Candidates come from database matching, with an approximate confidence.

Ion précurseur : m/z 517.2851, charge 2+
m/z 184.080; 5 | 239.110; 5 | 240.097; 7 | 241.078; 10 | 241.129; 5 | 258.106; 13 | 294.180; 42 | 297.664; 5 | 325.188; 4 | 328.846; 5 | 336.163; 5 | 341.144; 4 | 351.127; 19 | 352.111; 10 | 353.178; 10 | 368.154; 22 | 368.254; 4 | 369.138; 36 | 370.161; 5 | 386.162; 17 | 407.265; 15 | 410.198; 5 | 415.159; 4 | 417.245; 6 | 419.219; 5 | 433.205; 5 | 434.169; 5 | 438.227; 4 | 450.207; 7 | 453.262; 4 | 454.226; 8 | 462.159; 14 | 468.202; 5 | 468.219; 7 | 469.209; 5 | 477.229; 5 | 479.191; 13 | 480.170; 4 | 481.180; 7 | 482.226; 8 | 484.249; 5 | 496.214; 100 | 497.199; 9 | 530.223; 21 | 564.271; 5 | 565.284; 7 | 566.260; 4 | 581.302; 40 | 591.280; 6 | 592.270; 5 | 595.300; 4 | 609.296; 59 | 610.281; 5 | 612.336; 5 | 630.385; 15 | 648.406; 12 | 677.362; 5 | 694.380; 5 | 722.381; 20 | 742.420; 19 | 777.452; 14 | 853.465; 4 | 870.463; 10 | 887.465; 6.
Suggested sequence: QQEQLLFK
Chance of being right: 50%
Alternatives: QQEQILFK (50%)
These differ only by I and L, which have the same mass.
Precursor neutral mass: 1032.556 Da
Peak identities (best match):
496.214 b4-H2O
609.296 b5-H2O
294.180 y2
369.138 b3-NH3
368.154 b3-H2O
722.381 b6-H2O
386.162 b3
407.265 y3
777.452 y6
258.106 internal QE
648.406 y5
497.199 b4-NH3
240.097 b2-NH3
887.465 b7
239.110 b2-H2O
610.281 b5-NH3
453.262 y7^2+

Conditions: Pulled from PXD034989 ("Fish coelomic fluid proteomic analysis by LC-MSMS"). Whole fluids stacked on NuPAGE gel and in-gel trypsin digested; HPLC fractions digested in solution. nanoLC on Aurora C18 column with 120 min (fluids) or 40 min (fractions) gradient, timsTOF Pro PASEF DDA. Proteolytic enzyme: trypsin. The spectra were recorded on timsTOF Pro.